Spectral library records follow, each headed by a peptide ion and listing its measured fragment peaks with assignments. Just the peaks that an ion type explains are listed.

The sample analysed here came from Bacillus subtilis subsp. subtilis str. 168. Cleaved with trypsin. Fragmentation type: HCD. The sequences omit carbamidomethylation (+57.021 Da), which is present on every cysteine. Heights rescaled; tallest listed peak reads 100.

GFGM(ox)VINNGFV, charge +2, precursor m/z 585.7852
Peak: 86.10, Intensity: 10.67 "imm. L/I" | Peak: 120.08, Intensity: 100.00 "imm. F" | Peak: 177.10, Intensity: 10.64 "a2" | Peak: 205.06, Intensity: 4.72 "GM(ox) internal" | Peak: 205.10, Intensity: 4.82 "b2"
Peak: 262.12, Intensity: 10.25 "b3" | Peak: 304.13, Intensity: 9.92 "GM(ox)V internal" | Peak: 409.15, Intensity: 9.56 "b4" | Peak: 444.23, Intensity: 10.11 "b5-CH4SO" | Peak: 480.23, Intensity: 3.36 "a5"
Peak: 508.22, Intensity: 4.07 "b5" | Peak: 557.31, Intensity: 3.85 "b6-CH4SO" | Peak: 621.31, Intensity: 3.75 "b6"
Confidence: 0.99

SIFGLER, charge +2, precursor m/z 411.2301
Peak: 60.05, Intensity: 1.56 "a1" | Peak: 86.10, Intensity: 20.64 "imm. L/I" | Peak: 120.08, Intensity: 24.77 "imm. F" | Peak: 158.09, Intensity: 1.27 "y1-NH3" | Peak: 173.13, Intensity: 100.00 "a2"
Peak: 175.12, Intensity: 12.56 "y1" | Peak: 201.12, Intensity: 10.61 "b2" | Peak: 205.10, Intensity: 2.54 "FG internal" | Peak: 287.14, Intensity: 4.16 "y2-NH3" | Peak: 304.16, Intensity: 1.49 "y2"
Peak: 417.25, Intensity: 2.26 "y3" | Peak: 474.27, Intensity: 16.31 "y4" | Peak: 604.32, Intensity: 1.35 "y5-NH3" | Peak: 621.34, Intensity: 34.40 "y5"
Confidence: 0.99